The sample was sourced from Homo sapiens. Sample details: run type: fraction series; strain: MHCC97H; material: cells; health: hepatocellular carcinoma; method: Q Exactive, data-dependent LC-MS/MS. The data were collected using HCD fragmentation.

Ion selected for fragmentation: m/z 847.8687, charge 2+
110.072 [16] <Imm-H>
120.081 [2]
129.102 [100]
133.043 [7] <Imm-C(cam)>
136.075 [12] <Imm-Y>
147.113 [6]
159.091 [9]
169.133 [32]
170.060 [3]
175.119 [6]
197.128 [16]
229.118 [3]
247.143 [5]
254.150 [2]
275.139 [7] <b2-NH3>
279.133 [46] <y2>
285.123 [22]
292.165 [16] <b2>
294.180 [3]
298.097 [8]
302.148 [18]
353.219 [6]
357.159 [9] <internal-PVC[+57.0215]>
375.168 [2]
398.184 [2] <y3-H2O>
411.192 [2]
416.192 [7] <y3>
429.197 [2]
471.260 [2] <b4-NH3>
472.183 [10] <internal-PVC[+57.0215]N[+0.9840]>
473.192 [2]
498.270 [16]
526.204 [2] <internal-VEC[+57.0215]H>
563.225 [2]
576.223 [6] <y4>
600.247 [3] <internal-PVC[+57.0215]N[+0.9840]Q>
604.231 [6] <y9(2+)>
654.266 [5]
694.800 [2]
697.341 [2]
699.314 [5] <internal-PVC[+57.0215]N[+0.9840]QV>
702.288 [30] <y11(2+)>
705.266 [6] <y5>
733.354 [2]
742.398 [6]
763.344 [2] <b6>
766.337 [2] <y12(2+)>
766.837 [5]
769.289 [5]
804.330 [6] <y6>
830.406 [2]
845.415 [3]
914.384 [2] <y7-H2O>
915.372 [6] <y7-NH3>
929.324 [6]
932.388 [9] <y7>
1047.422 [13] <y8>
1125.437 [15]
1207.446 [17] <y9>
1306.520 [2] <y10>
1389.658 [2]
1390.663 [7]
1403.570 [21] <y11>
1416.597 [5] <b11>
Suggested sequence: YKPVC[+57.0215]N[+0.9840]QVEC[+57.0215]HPY 99%
Modifications: carbamidomethylation on C5, deamidation on N6 and carbamidomethylation on C10 | Elemental formula: C74H107N19O23S2 | Precursor mass error: -0.0 ppm | Backbone bonds with an ion: 11 of 12 | Precursor neutral mass: 1693.723 Da | Order not shown by the fragments: P12-Y13